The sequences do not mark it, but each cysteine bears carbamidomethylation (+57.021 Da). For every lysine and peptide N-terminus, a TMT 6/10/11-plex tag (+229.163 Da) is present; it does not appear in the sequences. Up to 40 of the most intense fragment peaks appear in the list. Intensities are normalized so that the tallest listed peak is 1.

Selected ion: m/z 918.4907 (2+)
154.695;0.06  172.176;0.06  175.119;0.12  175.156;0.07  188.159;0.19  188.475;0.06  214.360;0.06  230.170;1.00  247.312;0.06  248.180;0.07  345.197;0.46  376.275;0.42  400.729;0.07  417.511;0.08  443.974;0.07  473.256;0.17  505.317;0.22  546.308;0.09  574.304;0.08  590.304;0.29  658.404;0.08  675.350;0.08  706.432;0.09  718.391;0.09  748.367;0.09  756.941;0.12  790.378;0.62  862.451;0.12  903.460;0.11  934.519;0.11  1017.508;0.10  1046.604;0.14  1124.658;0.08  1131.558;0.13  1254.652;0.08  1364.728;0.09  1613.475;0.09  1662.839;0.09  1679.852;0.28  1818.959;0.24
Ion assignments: 230.170 tag ion, 345.197 b1+, 376.275 y1+, 473.256 b2+, 505.317 y2+, 546.308 a3+, 574.304 b3+, 675.350 b4+, 790.378 b5+, 903.460 b6+, 1017.508 b7+, 1046.604 y7+
Peptide matches:
#1 DQTTDLNNSLEK (confidence 0.99)
PTMs: only the fixed ones
Chemical formula: C71[13C]8H132N18[15N]2O29
Calculated mass: 1834.9678 Da
Precursor mass error: -0.5 ppm
Share of listed intensity explained: 53%
Source protein: Golgb1 protein (Golgb1, B2RWW2)
Protein positions: 2307-2318
Neutral mass: 1834.967 Da

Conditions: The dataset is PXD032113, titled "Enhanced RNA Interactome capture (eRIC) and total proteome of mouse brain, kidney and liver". The biological material was derived from Mus musculus. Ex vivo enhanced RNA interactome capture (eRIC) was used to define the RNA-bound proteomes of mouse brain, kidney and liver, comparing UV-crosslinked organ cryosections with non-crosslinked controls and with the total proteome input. The sample: strain: C57BL/6J; genotype: wild type. For digestion, trypsin was used. Measurements were performed with Orbitrap Fusion Lumos as the instrument.